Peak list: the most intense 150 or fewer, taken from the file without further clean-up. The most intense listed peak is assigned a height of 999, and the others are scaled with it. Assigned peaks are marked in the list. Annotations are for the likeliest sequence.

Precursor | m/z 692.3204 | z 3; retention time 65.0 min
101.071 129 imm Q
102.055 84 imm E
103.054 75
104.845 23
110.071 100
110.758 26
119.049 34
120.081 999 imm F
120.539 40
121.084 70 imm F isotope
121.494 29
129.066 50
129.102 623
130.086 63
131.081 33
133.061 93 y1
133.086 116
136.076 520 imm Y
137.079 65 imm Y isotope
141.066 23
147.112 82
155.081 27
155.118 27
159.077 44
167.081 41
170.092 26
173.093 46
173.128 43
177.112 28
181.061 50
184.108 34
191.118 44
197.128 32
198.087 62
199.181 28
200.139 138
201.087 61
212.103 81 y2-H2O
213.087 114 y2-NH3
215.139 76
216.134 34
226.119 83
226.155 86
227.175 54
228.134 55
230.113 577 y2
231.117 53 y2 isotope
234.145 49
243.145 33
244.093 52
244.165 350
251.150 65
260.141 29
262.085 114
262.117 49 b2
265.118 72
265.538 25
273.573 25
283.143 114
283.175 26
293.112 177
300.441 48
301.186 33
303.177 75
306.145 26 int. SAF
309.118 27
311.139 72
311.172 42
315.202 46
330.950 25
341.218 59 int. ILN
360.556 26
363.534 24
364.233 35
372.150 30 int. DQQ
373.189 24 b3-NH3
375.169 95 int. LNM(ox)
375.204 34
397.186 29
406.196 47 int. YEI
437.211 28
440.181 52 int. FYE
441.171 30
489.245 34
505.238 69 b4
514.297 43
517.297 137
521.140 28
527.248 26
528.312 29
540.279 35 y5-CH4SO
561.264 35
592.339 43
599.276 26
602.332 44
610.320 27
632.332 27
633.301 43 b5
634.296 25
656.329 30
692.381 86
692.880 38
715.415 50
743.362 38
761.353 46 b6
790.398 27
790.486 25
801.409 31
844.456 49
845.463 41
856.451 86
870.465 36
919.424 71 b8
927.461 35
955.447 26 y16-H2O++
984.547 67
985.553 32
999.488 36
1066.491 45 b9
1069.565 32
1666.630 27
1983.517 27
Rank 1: FNKDQQSAFYEILNM(ox)PN (near certain, 99%)
Molecular formula: C92H135N23O30S
Precursor mass error: -3.5 ppm
Share of listed intensity explained: 39%
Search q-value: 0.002
Observed mass: 2073.939 Da

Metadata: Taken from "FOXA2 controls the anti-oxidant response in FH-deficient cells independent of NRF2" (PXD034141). Taxon: Mus musculus. The study examines how loss of fumarate hydratase (Fh1) and fumarate accumulation remodel chromatin and identifies FOXA2 as a regulator of anti-oxidant genes independent of NRF2. FOXA2 interactors were identified by RIME (rapid immunoprecipitation mass spectrometry of endogenous proteins) in Fh1 floxed control and Fh1-deficient mouse cells, with normal IgG pull-downs as controls, in triplicate. Conditions of this sample: strain: Fh1fl/fl cell line; material: cells; genotype: wild type (Fh1 floxed); treatment: normal IgG pull-down; time: 48 hours culture; extract: RIME immunoprecipitation, on-bead tryptic digest. Proteolysis: trypsin. Fragment spectra were generated by HCD and measured on Q Exactive HF.